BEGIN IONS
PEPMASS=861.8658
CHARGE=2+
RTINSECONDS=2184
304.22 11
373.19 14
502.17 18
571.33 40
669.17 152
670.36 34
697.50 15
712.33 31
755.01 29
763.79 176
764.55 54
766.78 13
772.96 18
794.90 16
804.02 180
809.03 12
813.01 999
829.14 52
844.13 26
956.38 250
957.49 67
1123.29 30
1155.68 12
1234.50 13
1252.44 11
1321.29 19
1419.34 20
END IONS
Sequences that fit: {"RFS(ph)ES(ph)PPSALQTSR": "85%", "other": "15%"}
Modified residues: phosphorylation on S3 and phosphorylation on S5; Calculated mass: 1721.7175 Da; Intensity explained: 68%; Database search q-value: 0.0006; Protein match: NKAP-like protein (Nkapl, Q5SZT7); Location: 21-34; Protein's organism: Mus musculus; Measured neutral mass: 1721.717 Da; Order taken from the database: R1-E4, P6-R14
Peak annotations:
ion	m/z
b3-H3PO4	373.19
b4-H3PO4	502.17
b5-H3PO4	669.17
b5-H3PO4 M+1	670.36
prec-H3PO4 2+	813.01
y9	956.38
y9 M+1	957.49
y10	1123.29
y12-H3PO4	1321.29

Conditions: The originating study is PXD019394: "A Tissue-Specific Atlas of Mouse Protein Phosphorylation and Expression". Sample source (organism): Mus musculus. Conditions of this sample: run type: fraction series; material: testis; extract: phosphopeptides, SCX-IMAC enrichment; fraction: 5. The proteins underwent trypsin digestion. Instrument: LTQ Orbitrap, CID. The fragment scans are low resolution (about ±0.5 m/z).